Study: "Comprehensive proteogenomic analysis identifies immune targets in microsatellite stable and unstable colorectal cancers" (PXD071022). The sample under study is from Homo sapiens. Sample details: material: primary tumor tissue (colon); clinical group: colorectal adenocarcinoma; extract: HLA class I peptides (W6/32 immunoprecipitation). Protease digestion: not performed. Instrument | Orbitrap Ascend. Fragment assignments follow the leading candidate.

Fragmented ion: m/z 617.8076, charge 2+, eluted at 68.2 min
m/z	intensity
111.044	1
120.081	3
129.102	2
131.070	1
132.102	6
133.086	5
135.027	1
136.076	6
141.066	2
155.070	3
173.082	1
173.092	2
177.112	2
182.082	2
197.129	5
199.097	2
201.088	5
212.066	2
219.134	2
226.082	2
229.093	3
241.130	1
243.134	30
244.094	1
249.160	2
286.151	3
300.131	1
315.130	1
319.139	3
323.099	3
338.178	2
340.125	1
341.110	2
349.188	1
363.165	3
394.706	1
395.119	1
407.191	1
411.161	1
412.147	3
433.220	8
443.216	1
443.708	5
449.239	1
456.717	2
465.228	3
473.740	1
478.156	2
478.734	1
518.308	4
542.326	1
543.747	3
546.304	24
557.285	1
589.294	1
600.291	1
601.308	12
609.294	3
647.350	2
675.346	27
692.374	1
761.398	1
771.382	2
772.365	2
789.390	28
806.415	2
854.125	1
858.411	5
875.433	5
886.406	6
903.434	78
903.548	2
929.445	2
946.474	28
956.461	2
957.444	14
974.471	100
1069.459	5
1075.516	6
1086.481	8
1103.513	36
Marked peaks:
132.10,y1
286.15,b2
433.22,b3
546.30,b4
675.35,b5
338.18,b5 2+
789.39,b6
903.43,b7
974.47,b8
1103.51,b9
243.13,y2-H2O
771.38,b6-H2O
772.37,b6-NH3
886.41,b7-NH3
443.22,b7-H2O 2+
443.71,b7-NH3 2+
956.46,b8-H2O
957.44,b8-NH3
478.73,b8-H2O 2+
1086.48,b9-NH3
543.75,b9-NH3 2+
518.31,a4
647.35,a5
761.40,a6
875.43,a7
946.47,a8
1075.52,a9
609.29,p-NH3 2+
173.09,internal AE-CO
201.09,internal AE
226.08,internal EN-H2O
229.09,internal NN
244.09,internal EN
300.13,internal NNA
315.13,internal NAE
120.08,imm(F)
Top candidate: REFLENNAEL
Estimated confidence: confident
PTMs: none
Theoretical neutral mass: 1233.5990 Da
Precursor mass error: +1.4 ppm
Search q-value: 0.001
Source protein: Phosphoenolpyruvate carboxykinase, cytosolic [GTP] (PCK1, P35558)
Residues: 28-37
Taxon: Homo sapiens
Precursor neutral mass: 1233.601 Da
Residues the ladder does not order: R1-E2